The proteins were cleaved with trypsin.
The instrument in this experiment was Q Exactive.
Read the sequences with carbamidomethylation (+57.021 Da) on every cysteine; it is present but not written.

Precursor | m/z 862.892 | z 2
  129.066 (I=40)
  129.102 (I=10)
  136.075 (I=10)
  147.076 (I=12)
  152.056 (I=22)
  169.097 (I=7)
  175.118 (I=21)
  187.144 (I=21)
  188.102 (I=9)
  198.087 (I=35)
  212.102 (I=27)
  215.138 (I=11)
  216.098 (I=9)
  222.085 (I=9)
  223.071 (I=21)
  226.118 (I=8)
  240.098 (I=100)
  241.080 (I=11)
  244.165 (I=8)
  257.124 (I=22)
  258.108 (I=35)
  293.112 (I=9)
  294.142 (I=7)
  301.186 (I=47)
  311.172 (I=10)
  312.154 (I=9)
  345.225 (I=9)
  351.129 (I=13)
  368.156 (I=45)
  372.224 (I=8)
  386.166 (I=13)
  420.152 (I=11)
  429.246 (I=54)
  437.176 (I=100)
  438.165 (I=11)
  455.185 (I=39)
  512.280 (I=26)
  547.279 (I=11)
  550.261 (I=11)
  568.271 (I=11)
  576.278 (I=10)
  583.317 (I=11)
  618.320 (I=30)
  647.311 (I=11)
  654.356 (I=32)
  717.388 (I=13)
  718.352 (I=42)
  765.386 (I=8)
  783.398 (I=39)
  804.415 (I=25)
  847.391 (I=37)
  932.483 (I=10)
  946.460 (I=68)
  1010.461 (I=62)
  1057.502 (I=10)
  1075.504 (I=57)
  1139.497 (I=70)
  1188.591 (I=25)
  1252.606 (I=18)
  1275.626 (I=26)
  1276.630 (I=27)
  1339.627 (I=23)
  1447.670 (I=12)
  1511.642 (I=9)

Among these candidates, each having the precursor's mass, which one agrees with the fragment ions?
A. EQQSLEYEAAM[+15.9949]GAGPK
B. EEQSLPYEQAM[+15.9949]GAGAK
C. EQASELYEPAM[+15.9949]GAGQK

Answer: A, EQQSLEYEAAM[+15.9949]GAGPK. b and y ions matched to peaks: 13 for A, 2 for B and 1 for C.

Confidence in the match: confident
Fragment assignments: 240.098 -> b2-18, 1139.497 -> y11, 946.460 -> y10-64, 1010.461 -> y10, 1075.504 -> y11-64, 429.246 -> y5, 301.186 -> y3, 368.156 -> b3-18, 718.352 -> y8, 129.066 -> int. GA, 783.398 -> y9-64, 455.185 -> b4-18, 847.391 -> y9, 198.087 -> int. QS-18, 258.108 -> b2, 654.356 -> y8-64, 1276.630 -> y13-64 iso1, 1275.626 -> y13-64, 512.280 -> y6-64, 1188.591 -> y12-64, 1339.627 -> y13, 257.124 -> int. QQ, 386.166 -> b3, 241.080 -> b2-17, 583.317 -> y7-64, 647.311 -> y7, 568.271 -> b5-18, 576.278 -> y6, 129.102 -> y1-18, 136.075 -> Y immonium, 188.102 -> int. QS-28, 216.098 -> int. QS, 293.112 -> int. EY, 226.118 -> int. AGP, 244.165 -> y2, 372.224 -> y4